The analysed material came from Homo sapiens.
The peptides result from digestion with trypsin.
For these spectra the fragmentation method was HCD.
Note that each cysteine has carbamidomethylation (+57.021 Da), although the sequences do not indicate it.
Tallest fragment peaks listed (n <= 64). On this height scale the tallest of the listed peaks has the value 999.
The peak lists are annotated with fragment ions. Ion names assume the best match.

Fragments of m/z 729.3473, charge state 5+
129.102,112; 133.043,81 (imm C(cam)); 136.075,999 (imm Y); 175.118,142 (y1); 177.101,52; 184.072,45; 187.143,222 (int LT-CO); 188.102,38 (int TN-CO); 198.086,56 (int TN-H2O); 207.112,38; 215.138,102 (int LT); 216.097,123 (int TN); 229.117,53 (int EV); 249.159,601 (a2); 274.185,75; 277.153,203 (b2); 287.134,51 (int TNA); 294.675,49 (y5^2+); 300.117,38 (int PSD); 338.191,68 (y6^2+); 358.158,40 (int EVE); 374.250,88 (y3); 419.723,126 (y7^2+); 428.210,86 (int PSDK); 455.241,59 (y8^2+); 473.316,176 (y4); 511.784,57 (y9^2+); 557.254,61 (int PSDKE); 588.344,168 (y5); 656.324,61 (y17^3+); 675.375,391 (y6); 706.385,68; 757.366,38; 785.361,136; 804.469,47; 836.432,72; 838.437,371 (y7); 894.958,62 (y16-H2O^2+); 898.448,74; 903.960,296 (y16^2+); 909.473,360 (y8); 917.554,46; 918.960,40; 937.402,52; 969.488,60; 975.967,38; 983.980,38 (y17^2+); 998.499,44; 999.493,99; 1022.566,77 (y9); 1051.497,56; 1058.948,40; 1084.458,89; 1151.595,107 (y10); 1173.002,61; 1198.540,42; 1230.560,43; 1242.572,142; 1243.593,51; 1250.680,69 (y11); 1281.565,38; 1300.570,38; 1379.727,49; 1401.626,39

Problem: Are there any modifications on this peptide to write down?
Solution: Modifications to report: none.

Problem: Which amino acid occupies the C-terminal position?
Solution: It is arginine (R).

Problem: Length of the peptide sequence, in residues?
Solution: 31 amino acid residues.

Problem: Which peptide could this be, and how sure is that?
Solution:
1) YLTNAYSRDEFTNTCPSDKEVEIAYSDVAKR [0.99]

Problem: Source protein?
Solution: Chloride intracellular channel protein 4 (CLIC4, Q9Y696), residues 220 to 250.

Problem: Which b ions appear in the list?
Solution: b2.

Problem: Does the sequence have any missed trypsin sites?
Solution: After R8, K19 and K30; 3 in total.

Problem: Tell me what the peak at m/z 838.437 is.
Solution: m/z 838.437, ion y7, the last 7 residues (YSDVAKR), charge 1+.